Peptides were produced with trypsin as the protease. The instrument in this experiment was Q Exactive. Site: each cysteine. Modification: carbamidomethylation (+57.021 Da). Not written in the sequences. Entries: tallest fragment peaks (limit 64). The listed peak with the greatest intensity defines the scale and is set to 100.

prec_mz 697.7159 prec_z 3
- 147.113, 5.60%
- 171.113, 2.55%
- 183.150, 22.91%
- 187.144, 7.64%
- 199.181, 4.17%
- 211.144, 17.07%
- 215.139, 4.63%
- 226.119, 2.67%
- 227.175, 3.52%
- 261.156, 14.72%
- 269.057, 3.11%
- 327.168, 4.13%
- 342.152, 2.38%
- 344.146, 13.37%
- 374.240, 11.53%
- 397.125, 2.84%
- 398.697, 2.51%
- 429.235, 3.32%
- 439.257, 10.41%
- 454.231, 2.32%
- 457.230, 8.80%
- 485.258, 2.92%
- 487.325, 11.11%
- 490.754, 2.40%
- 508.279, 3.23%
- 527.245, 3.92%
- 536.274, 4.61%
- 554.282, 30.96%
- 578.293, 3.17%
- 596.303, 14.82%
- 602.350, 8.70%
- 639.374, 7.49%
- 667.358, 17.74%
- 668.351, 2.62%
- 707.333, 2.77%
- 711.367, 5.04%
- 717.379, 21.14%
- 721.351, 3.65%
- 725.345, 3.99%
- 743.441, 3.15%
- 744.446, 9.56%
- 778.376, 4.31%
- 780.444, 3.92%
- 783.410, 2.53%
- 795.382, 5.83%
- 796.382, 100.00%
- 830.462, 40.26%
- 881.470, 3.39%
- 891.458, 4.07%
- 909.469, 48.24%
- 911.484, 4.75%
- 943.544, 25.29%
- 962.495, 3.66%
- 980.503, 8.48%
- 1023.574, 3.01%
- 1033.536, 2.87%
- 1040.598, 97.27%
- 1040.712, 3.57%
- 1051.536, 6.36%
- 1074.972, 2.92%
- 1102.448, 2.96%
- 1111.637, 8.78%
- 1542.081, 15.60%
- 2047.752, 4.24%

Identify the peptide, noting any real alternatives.
APTPSAAAELAAPLLDDIINK, 95%

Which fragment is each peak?
147.113 y(1)
183.150 int PL-CO
199.181 int LL-CO
211.144 int PL
227.175 int LL
261.156 y(2)
327.168 int PSAA
344.146 int LDD
374.240 y(3)
439.257 int PLLD
454.231 b(5)
457.230 int LLDD
487.325 y(4)
527.245 int PSAAAE
554.282 int PLLDD
578.293 b(7)-H2O
596.303 b(7)
602.350 y(5)
639.374 y(12)-H2O++
717.379 y(6)
778.376 b(9)-H2O
796.382 b(9)
830.462 y(7)
881.470 a(10)
891.458 b(10)-H2O
909.469 b(10)
943.544 y(8)
962.495 b(11)-H2O
980.503 b(11)
1023.574 y(9)-NH3
1033.536 b(12)-H2O
1040.598 y(9)
1051.536 b(12)
1111.637 y(10)

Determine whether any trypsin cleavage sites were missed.
No site was missed.